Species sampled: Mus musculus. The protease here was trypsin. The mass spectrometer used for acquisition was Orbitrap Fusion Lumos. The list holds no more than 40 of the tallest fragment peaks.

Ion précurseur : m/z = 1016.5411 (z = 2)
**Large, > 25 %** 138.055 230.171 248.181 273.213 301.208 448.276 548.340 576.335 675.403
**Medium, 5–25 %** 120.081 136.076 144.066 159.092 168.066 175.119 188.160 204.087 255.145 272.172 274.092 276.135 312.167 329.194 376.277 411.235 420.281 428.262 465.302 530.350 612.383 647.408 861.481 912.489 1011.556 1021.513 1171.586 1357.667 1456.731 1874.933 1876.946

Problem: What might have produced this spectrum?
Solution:
- [TMT6plex]-AFQVWC[Carbamidomethyl]VGNEALVGPR [99%]

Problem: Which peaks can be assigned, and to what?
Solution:
- 120.081: Imm-F
- 159.092: Imm-W
- 175.119: y1
- 230.171: whole tag
- 255.145: y2-NH3
- 272.172: y2
- 273.213: a1
- 276.135: internal FQ
- 301.208: b1
- 312.167: y3-NH3
- 329.194: y3
- 411.235: y4-NH3
- 420.281: a2
- 428.262: y4
- 448.276: b2
- 548.340: a3
- 576.335: b3
- 612.383: y6
- 647.408: a4
- 675.403: b4
- 861.481: b5
- 912.489: y9
- 1011.556: y10
- 1021.513: b6
- 1171.586: y11
- 1357.667: y12
- 1456.731: y13